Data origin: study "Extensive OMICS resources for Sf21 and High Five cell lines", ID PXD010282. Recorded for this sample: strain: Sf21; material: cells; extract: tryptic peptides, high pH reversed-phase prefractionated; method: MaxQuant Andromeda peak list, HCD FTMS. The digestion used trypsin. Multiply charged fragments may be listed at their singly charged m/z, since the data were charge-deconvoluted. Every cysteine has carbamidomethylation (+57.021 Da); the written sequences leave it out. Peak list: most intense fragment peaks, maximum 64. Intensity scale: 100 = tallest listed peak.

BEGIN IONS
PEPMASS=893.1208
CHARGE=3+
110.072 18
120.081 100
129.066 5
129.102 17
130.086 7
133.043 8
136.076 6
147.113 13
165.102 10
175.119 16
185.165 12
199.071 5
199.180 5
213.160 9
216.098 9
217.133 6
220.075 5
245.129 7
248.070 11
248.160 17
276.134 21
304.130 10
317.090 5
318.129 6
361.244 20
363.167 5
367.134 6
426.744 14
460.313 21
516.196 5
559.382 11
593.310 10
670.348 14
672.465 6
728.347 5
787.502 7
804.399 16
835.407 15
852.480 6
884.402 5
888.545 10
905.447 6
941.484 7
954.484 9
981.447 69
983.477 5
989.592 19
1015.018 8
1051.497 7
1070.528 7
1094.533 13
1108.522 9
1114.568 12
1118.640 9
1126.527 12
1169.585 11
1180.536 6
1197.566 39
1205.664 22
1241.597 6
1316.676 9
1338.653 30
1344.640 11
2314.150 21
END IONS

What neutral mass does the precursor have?
Taking the proton mass 1.00728 off the m/z and then multiplying by 3 gives 2676.341 Da.

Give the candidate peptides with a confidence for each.
LVNEHGGQFSGAFQSETTDIVVLTK - 99%

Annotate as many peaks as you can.
immonium F 120.081
b12 1197.566
y11 1205.664
QF internal 276.134
y4 460.313
y3 361.244
y9 989.592
immonium H 110.072
y2 248.160
y1-18 129.102
b8 835.407
y1 147.113
a2 185.165
b11 1126.527
y5 559.382
b13 1344.640
y8 888.545
b5 593.310
b11-18 1108.522
b2 213.160
y10 1118.640
QS internal 216.098
y1-17 130.086
b10-18 1051.497
y7 787.502
y6 672.465
b12-17 1180.536
SET internal 318.129
GA internal 129.066
QFS internal 363.167

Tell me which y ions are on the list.
y1, y2, y3, y4, y5, y6, y7, y8, y9, y10 and y11.

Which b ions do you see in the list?
b2, b5, b8, b11, b12 and b13.

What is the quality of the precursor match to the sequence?
The m/z calculates to 893.1204, so the error is +0.4 ppm.

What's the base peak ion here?
That peak, m/z 120.081, is immonium F: the immonium ion of phenylalanine.